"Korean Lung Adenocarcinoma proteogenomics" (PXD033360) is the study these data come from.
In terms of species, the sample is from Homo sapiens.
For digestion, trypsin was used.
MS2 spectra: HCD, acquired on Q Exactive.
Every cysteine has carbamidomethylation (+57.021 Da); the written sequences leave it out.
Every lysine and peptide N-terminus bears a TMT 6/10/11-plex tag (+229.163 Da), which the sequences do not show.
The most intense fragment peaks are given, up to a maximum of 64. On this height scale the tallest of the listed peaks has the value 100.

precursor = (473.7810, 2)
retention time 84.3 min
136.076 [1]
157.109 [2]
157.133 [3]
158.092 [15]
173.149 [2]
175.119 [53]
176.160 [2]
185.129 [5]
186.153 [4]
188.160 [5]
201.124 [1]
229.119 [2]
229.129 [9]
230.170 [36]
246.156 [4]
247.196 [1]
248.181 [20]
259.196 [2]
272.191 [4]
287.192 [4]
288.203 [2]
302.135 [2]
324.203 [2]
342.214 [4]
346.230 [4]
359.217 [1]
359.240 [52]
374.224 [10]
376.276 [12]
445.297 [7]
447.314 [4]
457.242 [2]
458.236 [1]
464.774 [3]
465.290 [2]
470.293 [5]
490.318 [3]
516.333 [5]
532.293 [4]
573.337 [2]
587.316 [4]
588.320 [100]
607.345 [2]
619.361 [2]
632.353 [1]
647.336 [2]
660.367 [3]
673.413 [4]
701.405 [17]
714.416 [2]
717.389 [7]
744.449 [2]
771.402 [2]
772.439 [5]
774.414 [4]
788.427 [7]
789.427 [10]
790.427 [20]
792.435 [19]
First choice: GSVDLAR
Match confidence: high
Share of listed intensity explained: 68%
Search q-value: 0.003
From protein: Monofunctional C1-tetrahydrofolate synthase, mitochondrial (MTHFD1L, Q6UB35)
Residues: 837-843
Organism: Homo sapiens
Observed mass: 945.547 Da
Peak annotations:
- 175.119: y1
- 246.156: y2
- 359.240: y3
- 573.337: y5
- 660.367: y6
- 287.192: b1
- 374.224: b2
- 588.320: b4
- 701.405: b5
- 772.439: b6
- 157.109: y1-18
- 158.092: y1-17
- 229.129: y2-17
- 342.214: y3-17
- 457.242: y4-17
- 259.196: a1
- 346.230: a2
- 445.297: a3
- 673.413: a5
- 744.449: a6
- 464.774: p-18^2
- 157.133: internal-LA-28
- 185.129: internal-LA
- 201.124: internal-DL-28
- 229.119: internal-DL
- 302.135: internal-SVD
- 230.170: intact tag